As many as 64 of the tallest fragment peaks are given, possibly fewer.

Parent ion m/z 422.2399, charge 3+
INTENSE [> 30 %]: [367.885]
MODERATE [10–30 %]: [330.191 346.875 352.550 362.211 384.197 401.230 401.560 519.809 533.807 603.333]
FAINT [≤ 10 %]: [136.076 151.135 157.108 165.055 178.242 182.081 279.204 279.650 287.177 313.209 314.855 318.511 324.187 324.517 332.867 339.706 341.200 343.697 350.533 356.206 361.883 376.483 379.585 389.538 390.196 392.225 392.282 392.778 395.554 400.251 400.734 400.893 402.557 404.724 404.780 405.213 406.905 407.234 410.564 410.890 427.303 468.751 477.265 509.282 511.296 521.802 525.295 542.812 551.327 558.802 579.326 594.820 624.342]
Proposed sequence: RRMNKRQLY
Est. probability: 90%
Calculated mass: 1263.6982 Da
Share of listed intensity explained: 10%
Backbone bonds with an ion: 4 of 8
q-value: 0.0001
Protein: Signal peptidase complex catalytic subunit SEC11A (SEC11A, P67812)
Order not fixed by the main ion series: M3-N4, R6-L8
Labelled peaks:
Y immonium 136.076
b2²⁺ 157.108
y1 182.081
b4²⁺ 279.650
b2 313.209
b5²⁺ 343.697
y3-H2O 405.213
b7-NH3²⁺ 477.265
b8-NH3²⁺ 533.807
y4 579.326

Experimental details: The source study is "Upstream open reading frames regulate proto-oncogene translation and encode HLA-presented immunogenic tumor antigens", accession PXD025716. Taxonomy: Homo sapiens. Sample conditions: material: CD34-enriched hematopoietic progenitor cells from mobilized blood; clinical group: benign (no hematological malignancy); extract: HLA class I peptides (W6/32 immunoaffinity); method: nano-LC-MS/MS, Orbitrap Fusion Lumos, CID, positive. Undigested sample; no protease applied. Fragmentation was carried out by CID.